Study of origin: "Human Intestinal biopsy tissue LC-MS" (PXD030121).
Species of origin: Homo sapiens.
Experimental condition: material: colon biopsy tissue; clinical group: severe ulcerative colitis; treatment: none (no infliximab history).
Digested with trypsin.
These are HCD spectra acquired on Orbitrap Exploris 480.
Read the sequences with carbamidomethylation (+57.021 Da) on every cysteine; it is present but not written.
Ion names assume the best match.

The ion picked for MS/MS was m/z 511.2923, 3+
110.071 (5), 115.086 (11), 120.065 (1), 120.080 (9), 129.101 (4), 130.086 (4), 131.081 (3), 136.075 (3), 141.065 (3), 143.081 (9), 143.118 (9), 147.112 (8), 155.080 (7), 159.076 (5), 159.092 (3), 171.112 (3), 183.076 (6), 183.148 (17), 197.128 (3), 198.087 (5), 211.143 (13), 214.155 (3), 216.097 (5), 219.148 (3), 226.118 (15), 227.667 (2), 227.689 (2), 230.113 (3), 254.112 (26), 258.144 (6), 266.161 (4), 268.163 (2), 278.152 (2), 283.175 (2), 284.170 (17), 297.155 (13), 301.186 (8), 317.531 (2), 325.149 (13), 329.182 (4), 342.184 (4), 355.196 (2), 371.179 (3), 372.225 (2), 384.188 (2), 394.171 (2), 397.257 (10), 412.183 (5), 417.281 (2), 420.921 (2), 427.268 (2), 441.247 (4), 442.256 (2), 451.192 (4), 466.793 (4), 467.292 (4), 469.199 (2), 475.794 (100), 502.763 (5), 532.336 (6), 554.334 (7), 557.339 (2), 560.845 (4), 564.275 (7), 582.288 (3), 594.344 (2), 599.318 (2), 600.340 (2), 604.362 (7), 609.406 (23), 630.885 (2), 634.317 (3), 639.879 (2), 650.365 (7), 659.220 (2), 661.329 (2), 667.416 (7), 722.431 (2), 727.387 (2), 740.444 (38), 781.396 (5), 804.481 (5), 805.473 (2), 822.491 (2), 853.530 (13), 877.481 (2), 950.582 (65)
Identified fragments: immonium H (110.07), internal AA-CO (115.09), y(1)-H2O (129.10), y(1)-NH3 (130.09), internal AS-CO (131.08), internal AS-H2O (141.07), internal AA (143.08), internal GL-CO (143.12), y(1) (147.11), a(2) (155.08), internal AS (159.08), internal GL (171.11), b(2) (183.08), internal LP-CO (183.15), internal ASG-H2O (198.09), internal LP (211.14), internal ASG (216.10), a(3) (226.12), internal AAS (230.11), b(3) (254.11), internal SGL (258.14), y(2)-H2O (266.16), internal GLP (268.16), y(2) (284.17), a(4) (297.16), b(4) (325.15), internal ASGL (329.18), internal PLM (342.18), internal SGLP (355.20), a(5) (384.19), b(5)-H2O (394.17), y(3) (397.26), b(5) (412.18), y(7)++ (427.27), b(6)-H2O (451.19), b(6) (469.20), y(8)++ (475.79), y(9)++ (532.34), internal PLMVI (554.33), y(10)++ (560.85), b(7)-H2O (564.28), b(7) (582.29), y(11)++ (604.36), y(5) (609.41), y(12)++ (639.88), b(8)-H2O (661.33), internal PLMVII (667.42), y(6) (740.44), y(7) (853.53), y(8) (950.58)
Call: (-18.01)-EAAASGLPLMVIIHK
Estimated confidence: medium
Competing matches: none in contention
Neutral mass: 1530.855 Da